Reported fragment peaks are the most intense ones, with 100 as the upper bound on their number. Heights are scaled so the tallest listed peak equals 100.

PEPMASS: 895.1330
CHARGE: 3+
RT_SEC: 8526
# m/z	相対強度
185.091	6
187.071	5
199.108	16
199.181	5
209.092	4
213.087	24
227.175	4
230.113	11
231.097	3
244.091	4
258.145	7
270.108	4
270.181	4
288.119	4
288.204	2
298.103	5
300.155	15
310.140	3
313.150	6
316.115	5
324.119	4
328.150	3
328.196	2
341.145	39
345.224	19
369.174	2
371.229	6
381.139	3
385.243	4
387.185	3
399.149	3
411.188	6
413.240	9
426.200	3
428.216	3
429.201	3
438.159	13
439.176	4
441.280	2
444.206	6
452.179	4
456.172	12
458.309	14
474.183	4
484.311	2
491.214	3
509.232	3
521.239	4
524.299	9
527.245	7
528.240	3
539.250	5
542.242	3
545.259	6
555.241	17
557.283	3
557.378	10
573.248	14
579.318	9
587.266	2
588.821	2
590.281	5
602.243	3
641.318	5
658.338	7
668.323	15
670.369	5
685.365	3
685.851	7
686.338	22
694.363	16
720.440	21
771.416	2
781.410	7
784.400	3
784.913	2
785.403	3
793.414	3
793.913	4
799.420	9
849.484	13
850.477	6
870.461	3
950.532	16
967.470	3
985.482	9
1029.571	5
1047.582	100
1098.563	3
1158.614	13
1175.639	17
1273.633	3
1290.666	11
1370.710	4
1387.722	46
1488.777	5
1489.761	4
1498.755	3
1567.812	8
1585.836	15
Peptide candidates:
  EGETGVLIADLPTPDQPTEYVIGLR	99%
Modified residues: none
Formula: C119H191N29O41
Share of listed intensity explained: 84%
Backbone bonds with an ion: 21 of 24
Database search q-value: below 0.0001
Organism: Cupriavidus metallidurans
Residues whose order the peaks leave open: E1-G2, T4-G5, L24-R25
Fragment annotation: y_2+ 288.204 | y_3+ 345.224 | y_4+ 458.309 | y_5+ 557.378 | y_6+ 720.440 | y_7+ 849.484 | y_8+ 950.532 | y_9+ 1047.582 | y_9++ 524.299 | y_10+ 1175.639 | y_11+ 1290.666 | y_12+ 1387.722 | y_12++ 694.363 | y_13+ 1488.777 | y_14+ 1585.836 | y_14++ 793.414 | b_2+ 187.071 | b_3+ 316.115 | b_5+ 474.183 | b_6+ 573.248 | b_7+ 686.338 | b_8+ 799.420 | b_9+ 870.461 | b_10+ 985.482 | b_11+ 1098.563 | y_3-NH3+ 328.196 | y_4-NH3+ 441.280 | y_9-H2O+ 1029.571 | y_10-NH3+ 1158.614 | y_10-H2O++ 579.318 | y_11-NH3+ 1273.633 | y_12-NH3+ 1370.710 | y_12-H2O++ 685.365 | y_12-NH3++ 685.851 | y_14-H2O+ 1567.812 | y_14-H2O++ 784.400 | b_3-H2O+ 298.103 | b_4-H2O+ 399.149 | b_5-H2O+ 456.172 | b_6-H2O+ 555.241 | b_7-H2O+ 668.323 | b_8-H2O+ 781.410 | b_10-H2O+ 967.470 | a_3+ 288.119 | a_6+ 545.259 | a_7+ 658.338 | internal PD-CO 185.091 | internal PT 199.108 | internal LI-CO 199.181 | internal PD 213.087 | internal LI 227.175 | internal ET 231.097 | internal DQ 244.091 | internal TGV 258.145 | internal GVL 270.181 | internal IAD 300.155 | internal PTE-H2O 310.140 | internal PTE 328.150 | internal PDQ 341.145 | internal TGVL 371.229 | internal ETGV 387.185 | internal PTPD 411.188 | internal LIAD 413.240 | internal PTEY 491.214 | internal PTPDQ 539.250 | internal PTEYV 590.281 | y_14++ M+1 793.913

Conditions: The sample material stems from Cupriavidus metallidurans CH34. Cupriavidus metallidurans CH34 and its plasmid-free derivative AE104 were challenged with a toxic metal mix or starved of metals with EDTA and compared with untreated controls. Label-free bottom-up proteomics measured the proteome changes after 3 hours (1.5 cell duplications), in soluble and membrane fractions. Sample conditions: medium: Tris-buffered mineral salt medium with sodium gluconate. Digestion protease: trypsin. Mass spectrometer Orbitrap Exploris 480, fragmentation HCD.